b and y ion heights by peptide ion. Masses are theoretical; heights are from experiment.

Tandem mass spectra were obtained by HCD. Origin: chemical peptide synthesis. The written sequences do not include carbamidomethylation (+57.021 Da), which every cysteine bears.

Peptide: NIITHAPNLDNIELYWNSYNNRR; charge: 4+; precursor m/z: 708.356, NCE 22
#1 peak 1203.61 I=25 b11
#2 peak 1195.08 I=4 y19 2+
#3 peak 1126.55 I=23 y18 2+
#4 peak 1091.03 I=77 y17 2+
#5 peak 1089.57 I=22 b10
#6 peak 1042.50 I=8 y16 2+
#7 peak 985.48 I=23 y15 2+
#8 peak 974.54 I=15 b9
#9 peak 928.94 I=118 y14 2+
#10 peak 906.12 I=17 y22 3+
#11 peak 871.42 I=162 y13 2+
#12 peak 868.43 I=999 y21 3+
#13 peak 861.46 I=47 b8
#14 peak 861.45 I=47 b15 2+
#15 peak 830.74 I=130 y20 3+
#16 peak 814.40 I=119 y12 2+
#17 peak 797.05 I=62 y19 3+
#18 peak 779.91 I=6 b14 2+
#19 peak 757.86 I=613 y11 2+
#20 peak 751.37 I=20 y18 3+
#21 peak 747.41 I=9 b7
#22 peak 727.69 I=56 y17 3+
#23 peak 723.37 I=36 b13 2+
#24 peak 695.34 I=12 y16 3+
#25 peak 693.34 I=221 y10 2+
#26 peak 658.85 I=117 b12 2+
#27 peak 657.32 I=23 y15 3+
#28 peak 650.36 I=69 b6
#29 peak 636.80 I=137 y9 2+
#30 peak 619.63 I=14 y14 3+
#31 peak 602.31 I=140 b11 2+
#32 peak 581.29 I=21 y13 3+
#33 peak 579.32 I=12 b5
#34 peak 555.27 I=60 y8 2+
#35 peak 545.29 I=81 b10 2+
#36 peak 543.27 I=25 y12 3+
#37 peak 505.58 I=4 y11 3+
#38 peak 487.77 I=47 b9 2+
#39 peak 462.56 I=6 y10 3+
#40 peak 462.23 I=13 y7 2+
#41 peak 442.27 I=6 b4
#42 peak 431.23 I=45 b8 2+
#43 peak 424.87 I=6 y9 3+
#44 peak 405.20 I=5 y6 2+
#45 peak 374.21 I=4 b7 2+
#46 peak 341.22 I=62 b3
#47 peak 325.68 I=11 b6 2+
#48 peak 290.17 I=3 b5 2+
#49 peak 228.13 I=579 b2

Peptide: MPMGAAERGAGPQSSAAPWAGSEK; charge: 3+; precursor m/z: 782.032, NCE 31
#1 peak 1570.71 I=22 b17
#2 peak 1500.71 I=16 y16
#3 peak 1499.67 I=13 b16
#4 peak 1372.65 I=32 y14
#5 peak 1341.60 I=14 b14
#6 peak 1315.63 I=53 y13
#7 peak 1254.57 I=37 b13
#8 peak 1218.57 I=22 y12
#9 peak 1107.02 I=209 y23 2+
#10 peak 1090.52 I=198 y11
#11 peak 1058.50 I=486 y22 2+
#12 peak 1029.46 I=74 b11
#13 peak 1003.48 I=154 y10
#14 peak 992.98 I=727 y21 2+
#15 peak 972.44 I=45 b10
#16 peak 964.47 I=119 y20 2+
#17 peak 928.95 I=187 y19 2+
#18 peak 916.45 I=168 y9
#19 peak 893.43 I=62 y18 2+
#20 peak 845.42 I=271 y8
#21 peak 844.38 I=15 b8
#22 peak 828.91 I=64 y17 2+
#23 peak 785.86 I=48 b17 2+
#24 peak 774.38 I=999 y7
#25 peak 750.86 I=29 y16 2+
#26 peak 750.34 I=33 b16 2+
#27 peak 722.35 I=11 y15 2+
#28 peak 714.82 I=13 b15 2+
#29 peak 677.33 I=129 y6
#30 peak 671.31 I=66 b14 2+
#31 peak 658.32 I=41 y13 2+
#32 peak 627.79 I=58 b13 2+
#33 peak 515.23 I=20 b11 2+
#34 peak 491.25 I=439 y5
#35 peak 488.20 I=30 b5
#36 peak 423.21 I=15 y8 2+
#37 peak 420.21 I=384 y4
#38 peak 417.16 I=69 b4
#39 peak 387.69 I=139 y7 2+
#40 peak 363.19 I=121 y3
#41 peak 360.14 I=287 b3
#42 peak 276.16 I=77 y2
#43 peak 229.10 I=387 b2
#44 peak 147.11 I=120 y1

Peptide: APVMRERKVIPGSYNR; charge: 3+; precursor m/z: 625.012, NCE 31
#1 peak 1033.58 I=107 y9
#2 peak 905.48 I=80 y8
#3 peak 852.97 I=26 y14 2+
#4 peak 849.96 I=255 b15 2+
#5 peak 840.45 I=25 b7
#6 peak 806.42 I=109 y7
#7 peak 792.94 I=121 b14 2+
#8 peak 737.92 I=17 y12 2+
#9 peak 711.41 I=98 b13 2+
#10 peak 693.33 I=999 y6
#11 peak 684.35 I=100 b6
#12 peak 659.86 I=77 y11 2+
#13 peak 639.38 I=29 b11 2+
#14 peak 596.28 I=90 y5
#15 peak 595.34 I=278 y10 2+
#16 peak 590.85 I=357 b10 2+
#17 peak 555.31 I=33 b5
#18 peak 539.26 I=34 y4
#19 peak 534.31 I=147 b9 2+
#20 peak 517.29 I=66 y9 2+
#21 peak 484.78 I=208 b8 2+
#22 peak 452.23 I=18 y3
#23 peak 420.73 I=273 b7 2+
#24 peak 403.71 I=27 y7 2+
#25 peak 347.17 I=414 y6 2+
#26 peak 289.16 I=17 y2
#27 peak 268.17 I=51 b3
#28 peak 175.12 I=383 y1
#29 peak 169.10 I=143 b2

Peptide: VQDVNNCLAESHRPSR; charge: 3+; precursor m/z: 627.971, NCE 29
#1 peak 891.92 I=122 y15 2+
#2 peak 827.89 I=999 y14 2+
#3 peak 770.38 I=267 y13 2+
#4 peak 762.35 I=39 b13 2+
#5 peak 720.84 I=299 y12 2+
#6 peak 663.82 I=103 y11 2+
#7 peak 606.80 I=82 y10 2+
#8 peak 526.78 I=24 y9 2+
#9 peak 470.24 I=23 y8 2+
#10 peak 370.20 I=21 y6 2+
#11 peak 359.20 I=26 y3
#12 peak 343.16 I=100 b3
#13 peak 228.13 I=121 b2
#14 peak 175.12 I=24 y1

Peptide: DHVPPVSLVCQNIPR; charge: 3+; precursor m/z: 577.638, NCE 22
#1 peak 1104.55 I=49 b10
#2 peak 1086.57 I=57 y9
#3 peak 944.52 I=488 b9
#4 peak 886.46 I=255 y7
#5 peak 845.45 I=869 b8
#6 peak 787.39 I=940 y6
#7 peak 732.37 I=517 b7
#8 peak 730.37 I=297 b13 2+
#9 peak 690.38 I=41 y12 2+
#10 peak 673.83 I=245 b12 2+
#11 peak 645.34 I=186 b6
#12 peak 627.36 I=295 y5
#13 peak 552.78 I=173 b10 2+
#14 peak 543.79 I=66 y9 2+
#15 peak 500.27 I=87 y8 2+
#16 peak 499.30 I=269 y4
#17 peak 472.76 I=675 b9 2+
#18 peak 449.21 I=91 b4
#19 peak 443.73 I=163 y7 2+
#20 peak 423.23 I=501 b8 2+
#21 peak 394.20 I=332 y6 2+
#22 peak 385.26 I=116 y3
#23 peak 366.69 I=187 b7 2+
#24 peak 352.16 I=198 b3
#25 peak 314.18 I=40 y5 2+
#26 peak 273.64 I=56 b5 2+
#27 peak 272.17 I=999 y2
#28 peak 253.09 I=78 b2
#29 peak 175.12 I=97 y1

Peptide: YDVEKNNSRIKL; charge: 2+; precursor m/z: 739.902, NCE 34
#1 peak 1315.73 I=82 y11
#2 peak 1219.61 I=51 b10
#3 peak 1200.71 I=138 y10
#4 peak 1106.52 I=76 b9
#5 peak 1101.64 I=455 y9
#6 peak 972.59 I=671 y8
#7 peak 844.50 I=942 y7
#8 peak 749.35 I=54 b6
#9 peak 730.46 I=279 y6
#10 peak 674.35 I=347 b11 2+
#11 peak 658.37 I=213 y11 2+
#12 peak 616.41 I=150 y5
#13 peak 610.31 I=40 b10 2+
#14 peak 600.86 I=440 y10 2+
#15 peak 553.76 I=130 b9 2+
#16 peak 551.32 I=247 y9 2+
#17 peak 529.38 I=53 y4
#18 peak 507.21 I=109 b4
#19 peak 486.80 I=268 y8 2+
#20 peak 378.17 I=290 b3
#21 peak 373.28 I=43 y3
#22 peak 279.10 I=999 b2
#23 peak 260.20 I=180 y2

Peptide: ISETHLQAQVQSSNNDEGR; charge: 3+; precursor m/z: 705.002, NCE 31
#1 peak 1235.64 I=24 b11
#2 peak 1107.58 I=180 b10
#3 peak 1105.49 I=178 y10
#4 peak 1008.51 I=430 b9
#5 peak 1006.42 I=395 y9
#6 peak 1000.46 I=55 y18 2+
#7 peak 880.45 I=302 b8
#8 peak 878.36 I=999 y8
#9 peak 809.42 I=250 b7
#10 peak 791.33 I=349 y7
#11 peak 705.35 I=965 b13 2+
#12 peak 704.30 I=205 y6
#13 peak 681.36 I=132 b6
#14 peak 590.25 I=155 y5
#15 peak 568.27 I=142 b5
#16 peak 554.29 I=58 b10 2+
#17 peak 504.76 I=208 b9 2+
#18 peak 476.21 I=60 y4
#19 peak 440.73 I=57 b8 2+
#20 peak 405.21 I=51 b7 2+
#21 peak 396.17 I=45 y7 2+
#22 peak 361.18 I=171 y3
#23 peak 232.14 I=130 y2
#24 peak 201.12 I=81 b2
#25 peak 175.12 I=95 y1

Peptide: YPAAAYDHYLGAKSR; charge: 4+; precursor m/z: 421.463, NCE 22
#1 peak 889.38 I=4 b8
#2 peak 794.45 I=14 y7
#3 peak 752.33 I=3 b7
#4 peak 711.86 I=79 y13 2+
#5 peak 676.34 I=147 y12 2+
#6 peak 640.82 I=170 y11 2+
#7 peak 637.30 I=3 b6
#8 peak 631.39 I=33 y6
#9 peak 605.30 I=73 y10 2+
#10 peak 583.27 I=8 b10 2+
#11 peak 523.77 I=49 y9 2+
#12 peak 518.30 I=46 y5
#13 peak 507.26 I=999 y14 3+
#14 peak 474.91 I=326 y13 3+
#15 peak 474.23 I=17 b5
#16 peak 466.26 I=53 y8 2+
#17 peak 461.28 I=5 y4
#18 peak 451.23 I=108 y12 3+
#19 peak 445.20 I=28 b8 2+
#20 peak 427.55 I=53 y11 3+
#21 peak 403.87 I=12 y10 3+
#22 peak 403.20 I=5 b4
#23 peak 397.73 I=24 y7 2+
#24 peak 390.25 I=3 y3
#25 peak 349.52 I=9 y9 3+
#26 peak 332.16 I=8 b3
#27 peak 316.20 I=3 y6 2+
#28 peak 311.18 I=44 y8 3+
#29 peak 262.15 I=13 y2
#30 peak 261.12 I=45 b2
#31 peak 195.63 I=3 y3 2+

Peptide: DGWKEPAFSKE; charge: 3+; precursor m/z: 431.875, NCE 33
#1 peak 935.48 I=42 y8
#2 peak 807.39 I=63 y7
#3 peak 784.36 I=98 b7
#4 peak 713.33 I=38 b6
#5 peak 678.35 I=322 y6
#6 peak 616.27 I=999 b5
#7 peak 581.29 I=272 y5
#8 peak 510.26 I=967 y4
#9 peak 487.23 I=173 b4
#10 peak 468.25 I=60 y8 2+
#11 peak 363.19 I=922 y3
#12 peak 359.14 I=290 b3
#13 peak 357.17 I=164 b6 2+
#14 peak 339.68 I=155 y6 2+
#15 peak 308.64 I=48 b5 2+
#16 peak 276.16 I=799 y2
#17 peak 255.63 I=76 y4 2+
#18 peak 173.06 I=228 b2
#19 peak 148.06 I=295 y1

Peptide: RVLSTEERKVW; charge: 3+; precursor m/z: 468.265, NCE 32
#1 peak 1147.61 I=12 y9
#2 peak 1034.53 I=25 y8
#3 peak 971.53 I=7 b8
#4 peak 947.49 I=26 y7
#5 peak 846.45 I=74 y6
#6 peak 815.43 I=49 b7
#7 peak 717.40 I=86 y5
#8 peak 686.38 I=166 b6
#9 peak 623.84 I=9 y10 2+
#10 peak 599.85 I=369 b10 2+
#11 peak 588.36 I=34 y4
#12 peak 574.31 I=16 y9 2+
#13 peak 557.34 I=81 b5
#14 peak 550.31 I=999 b9 2+
#15 peak 517.77 I=13 y8 2+
#16 peak 486.27 I=131 b8 2+
#17 peak 474.25 I=12 y7 2+
#18 peak 456.29 I=100 b4
#19 peak 432.26 I=15 y3
#20 peak 423.73 I=10 y6 2+
#21 peak 369.26 I=105 b3
#22 peak 359.21 I=117 y5 2+
#23 peak 304.17 I=38 y2
#24 peak 294.68 I=29 y4 2+
#25 peak 256.18 I=73 b2
#26 peak 205.10 I=290 y1

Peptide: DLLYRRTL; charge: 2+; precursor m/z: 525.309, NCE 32
#1 peak 821.50 I=10 y6
#2 peak 708.42 I=13 y5
#3 peak 661.37 I=15 b5
#4 peak 545.35 I=5 y4
#5 peak 505.27 I=5 b4
#6 peak 467.80 I=999 y7 2+
#7 peak 459.76 I=53 b7 2+
#8 peak 411.25 I=357 y6 2+
#9 peak 409.24 I=76 b6 2+
#10 peak 389.25 I=46 y3
#11 peak 354.71 I=29 y5 2+
#12 peak 342.20 I=53 b3
#13 peak 273.18 I=7 y4 2+
#14 peak 233.15 I=19 y2
#15 peak 229.12 I=237 b2
#16 peak 132.10 I=13 y1

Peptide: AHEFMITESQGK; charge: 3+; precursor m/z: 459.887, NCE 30
#1 peak 762.40 I=117 y7
#2 peak 729.34 I=150 b6
#3 peak 649.32 I=999 y6
#4 peak 616.25 I=833 b5
#5 peak 548.27 I=432 y5
#6 peak 485.21 I=769 b4
#7 peak 419.22 I=549 y4
#8 peak 338.15 I=382 b3
#9 peak 332.19 I=80 y3
#10 peak 325.16 I=33 y6 2+
#11 peak 209.10 I=306 b2
#12 peak 204.13 I=211 y2
#13 peak 147.11 I=170 y1